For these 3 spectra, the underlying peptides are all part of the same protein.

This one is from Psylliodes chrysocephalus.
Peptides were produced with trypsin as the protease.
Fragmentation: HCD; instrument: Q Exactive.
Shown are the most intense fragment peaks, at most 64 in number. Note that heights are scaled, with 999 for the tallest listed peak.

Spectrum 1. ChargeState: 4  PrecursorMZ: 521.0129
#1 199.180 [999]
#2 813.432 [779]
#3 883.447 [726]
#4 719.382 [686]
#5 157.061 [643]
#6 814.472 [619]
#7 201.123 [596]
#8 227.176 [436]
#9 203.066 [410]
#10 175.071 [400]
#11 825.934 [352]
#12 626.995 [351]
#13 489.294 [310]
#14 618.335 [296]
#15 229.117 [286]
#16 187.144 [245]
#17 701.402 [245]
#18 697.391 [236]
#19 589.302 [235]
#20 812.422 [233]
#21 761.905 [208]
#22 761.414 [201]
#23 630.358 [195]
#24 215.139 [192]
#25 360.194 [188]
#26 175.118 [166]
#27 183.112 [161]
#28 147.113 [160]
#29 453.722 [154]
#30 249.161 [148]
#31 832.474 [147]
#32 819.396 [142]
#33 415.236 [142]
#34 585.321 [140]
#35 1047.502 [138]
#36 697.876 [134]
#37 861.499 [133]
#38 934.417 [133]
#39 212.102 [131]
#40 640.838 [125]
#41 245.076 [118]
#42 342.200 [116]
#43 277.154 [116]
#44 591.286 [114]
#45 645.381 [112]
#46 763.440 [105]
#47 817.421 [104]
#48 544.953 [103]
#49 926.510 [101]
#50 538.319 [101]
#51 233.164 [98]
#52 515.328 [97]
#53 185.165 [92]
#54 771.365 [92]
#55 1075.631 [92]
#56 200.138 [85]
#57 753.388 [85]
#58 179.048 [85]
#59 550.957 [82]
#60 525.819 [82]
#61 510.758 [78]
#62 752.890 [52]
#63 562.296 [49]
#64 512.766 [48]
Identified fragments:
147.113	y1
489.294	y3
618.335	y4
719.382	y5
360.194	y5++
832.474	y6
640.838	y9++
697.391	y10++
761.414	y11++
825.934	y12++
550.957	y12+++
883.447	y13++
589.302	y13+++
626.995	y14+++
203.066	b2
752.890	y11-NH3++
817.421	y12-NH3++
175.071	a2
562.296	int(LREY)
753.388	y11-NH3++ 13C
Best hit: SDLDEQLREYITEWRK (prob. 0.99)

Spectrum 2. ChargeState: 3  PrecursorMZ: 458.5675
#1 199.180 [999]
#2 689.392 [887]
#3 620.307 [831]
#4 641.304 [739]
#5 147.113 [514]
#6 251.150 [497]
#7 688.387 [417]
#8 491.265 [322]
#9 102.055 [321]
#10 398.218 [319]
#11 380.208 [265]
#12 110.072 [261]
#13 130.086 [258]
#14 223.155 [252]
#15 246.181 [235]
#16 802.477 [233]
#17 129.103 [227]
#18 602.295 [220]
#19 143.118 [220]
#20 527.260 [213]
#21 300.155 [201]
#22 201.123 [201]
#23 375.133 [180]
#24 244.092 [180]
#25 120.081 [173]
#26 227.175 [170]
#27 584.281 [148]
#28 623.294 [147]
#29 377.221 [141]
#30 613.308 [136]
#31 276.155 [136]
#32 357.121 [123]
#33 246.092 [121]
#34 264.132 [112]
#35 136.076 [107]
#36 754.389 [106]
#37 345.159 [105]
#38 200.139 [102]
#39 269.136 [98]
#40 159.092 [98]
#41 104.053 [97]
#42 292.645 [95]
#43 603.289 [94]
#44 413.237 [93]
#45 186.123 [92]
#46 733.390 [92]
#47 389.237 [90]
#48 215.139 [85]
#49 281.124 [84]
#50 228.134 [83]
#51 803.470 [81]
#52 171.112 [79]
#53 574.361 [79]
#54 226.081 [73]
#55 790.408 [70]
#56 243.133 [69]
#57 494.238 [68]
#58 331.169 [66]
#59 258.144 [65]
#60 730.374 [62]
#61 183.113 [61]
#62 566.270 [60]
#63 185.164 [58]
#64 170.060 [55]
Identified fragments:
147.113	y1
246.181	y2
377.221	y3
491.265	y4
620.307	y5
733.390	y6
790.408	y7
251.150	b2
398.218	b3
527.260	b4
264.132	b4++
584.281	b5
292.645	b5++
641.304	b6
754.389	b7
129.103	y1-H2O
130.086	y1-NH3
602.295	y5-H2O
380.208	b3-H2O
566.270	b5-H2O
623.294	b6-H2O
223.155	a2
613.308	a6
143.118	int(GL-CO)
171.112	int(GL)
215.139	int(LE-CO)
226.081	int(EN-H2O)
228.134	int(GGL)
243.133	int(LE)
244.092	int(EN)
246.092	int(NM)
300.155	int(GLE)
345.159	int(NMV)
357.121	int(ENM-H2O)
375.133	int(ENM)
102.055	imm E
104.053	imm M
110.072	imm H
120.081	imm F
Best hit: HLFEGGLENMVK (prob. 0.99)

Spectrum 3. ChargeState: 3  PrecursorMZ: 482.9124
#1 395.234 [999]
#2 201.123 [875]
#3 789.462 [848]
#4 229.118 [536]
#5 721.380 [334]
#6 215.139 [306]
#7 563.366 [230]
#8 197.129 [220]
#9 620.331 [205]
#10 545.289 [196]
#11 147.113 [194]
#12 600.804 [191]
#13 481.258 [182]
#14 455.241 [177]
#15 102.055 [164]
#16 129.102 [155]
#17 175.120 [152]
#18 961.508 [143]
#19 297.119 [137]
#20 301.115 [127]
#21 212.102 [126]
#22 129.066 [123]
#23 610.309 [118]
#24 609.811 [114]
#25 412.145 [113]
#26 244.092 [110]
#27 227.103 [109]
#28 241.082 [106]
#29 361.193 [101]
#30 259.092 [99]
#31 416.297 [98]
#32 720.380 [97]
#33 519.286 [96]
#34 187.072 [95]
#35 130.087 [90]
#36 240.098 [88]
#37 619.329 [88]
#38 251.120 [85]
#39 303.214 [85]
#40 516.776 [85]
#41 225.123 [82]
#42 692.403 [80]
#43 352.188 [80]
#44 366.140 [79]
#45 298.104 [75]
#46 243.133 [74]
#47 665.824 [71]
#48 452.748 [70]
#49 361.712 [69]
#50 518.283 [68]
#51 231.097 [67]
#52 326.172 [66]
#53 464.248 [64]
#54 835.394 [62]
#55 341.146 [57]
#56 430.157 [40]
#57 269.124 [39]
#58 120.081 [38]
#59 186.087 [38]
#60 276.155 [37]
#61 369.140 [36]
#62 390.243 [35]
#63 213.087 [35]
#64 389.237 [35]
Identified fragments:
175.120	y1
303.214	y2
416.297	y3
563.366	y4
692.403	y5
789.462	y6
395.234	y6++
452.748	y7++
961.508	y8
481.258	y8++
516.776	y9++
545.289	y10++
609.811	y11++
229.118	b2
600.804	y11-H2O++
665.824	y12-NH3++
201.123	a2
129.066	int(GA)
186.087	int(GAG)
187.072	int(EG)
213.087	int(DP)
227.103	int(PE)
231.097	int(EE-CO)
241.082	int(EE-H2O)
244.092	int(AGD)
259.092	int(EE)
301.115	int(GAGD)
341.146	int(AGDP)
102.055	imm E
120.081	imm F
610.309	y11++ 13C
Best hit: VEEGAGDPEFIKR (prob. 0.99)

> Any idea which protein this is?
Troponin T (PSYICH_LOCUS3557, A0A9P0CMD6).

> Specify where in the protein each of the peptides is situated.
VEEGAGDPEFIKR (30-42), SDLDEQLREYITEWRK (48-63), HLFEGGLENMVK (283-294).

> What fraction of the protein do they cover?
11%, that is 41 of 383 residues.